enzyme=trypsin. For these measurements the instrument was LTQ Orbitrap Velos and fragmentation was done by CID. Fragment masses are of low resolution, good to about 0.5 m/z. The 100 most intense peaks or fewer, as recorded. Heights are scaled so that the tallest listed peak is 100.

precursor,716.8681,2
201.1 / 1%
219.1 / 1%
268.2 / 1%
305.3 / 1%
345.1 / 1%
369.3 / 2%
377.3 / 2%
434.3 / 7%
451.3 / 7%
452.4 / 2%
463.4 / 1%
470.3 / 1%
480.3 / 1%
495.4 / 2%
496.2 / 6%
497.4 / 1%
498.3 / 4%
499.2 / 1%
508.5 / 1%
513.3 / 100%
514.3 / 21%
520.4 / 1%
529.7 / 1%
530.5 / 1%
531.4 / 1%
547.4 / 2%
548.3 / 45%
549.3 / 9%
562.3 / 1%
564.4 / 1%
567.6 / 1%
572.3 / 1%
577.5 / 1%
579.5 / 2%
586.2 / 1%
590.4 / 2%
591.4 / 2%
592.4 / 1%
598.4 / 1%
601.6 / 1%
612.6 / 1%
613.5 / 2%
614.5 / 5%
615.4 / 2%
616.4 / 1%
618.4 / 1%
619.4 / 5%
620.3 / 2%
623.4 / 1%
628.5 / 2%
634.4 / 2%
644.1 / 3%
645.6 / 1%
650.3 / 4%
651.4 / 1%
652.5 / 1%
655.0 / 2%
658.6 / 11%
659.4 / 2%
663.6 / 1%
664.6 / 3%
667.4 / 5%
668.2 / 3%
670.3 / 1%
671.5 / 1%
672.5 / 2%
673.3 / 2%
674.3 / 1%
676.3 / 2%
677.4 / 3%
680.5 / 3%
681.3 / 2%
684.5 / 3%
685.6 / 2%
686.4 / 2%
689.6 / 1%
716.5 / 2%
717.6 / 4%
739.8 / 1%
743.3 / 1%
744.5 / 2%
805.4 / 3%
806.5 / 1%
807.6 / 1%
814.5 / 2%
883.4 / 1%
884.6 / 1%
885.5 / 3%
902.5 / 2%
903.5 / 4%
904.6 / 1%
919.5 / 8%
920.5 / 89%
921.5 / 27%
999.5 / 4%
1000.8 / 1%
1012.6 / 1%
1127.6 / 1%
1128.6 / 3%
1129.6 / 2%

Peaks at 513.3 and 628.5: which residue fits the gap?
The observed gap, 115.2, agrees with the residue mass of aspartate (D), 115.0.

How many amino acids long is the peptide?
It contains 11 residues.

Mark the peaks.
513.3 y5, 628.5 y6 +D, 885.5 y9 +AGE, 434.3 b1 +[iTRAQ8plex]-E, 548.3 b2 +N, 619.4 b3 +A, 676.3 b4 +G, 805.4 b5 +E, 920.5 b6 +D, 495.4 y5-18, 496.2 y5-17, 903.5 b6-17, 591.4 a3, 497.4 y5-17 isotope, 514.3 y5 isotope, 549.3 b2 isotope, 620.3 b3 isotope, 806.5 b5 isotope, 904.6 b6-17 isotope, 921.5 b6 isotope

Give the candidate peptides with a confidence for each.
[iTRAQ8plex]-ENAGEDPGLAR
Reliability: 0.99

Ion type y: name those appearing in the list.
y5, y6 and y9.

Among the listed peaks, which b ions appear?
b1, b2, b3, b4, b5 and b6.

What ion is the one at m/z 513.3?
m/z 513.3 is due to y5, that is, the last 5 residues (PGLAR), charge 1+.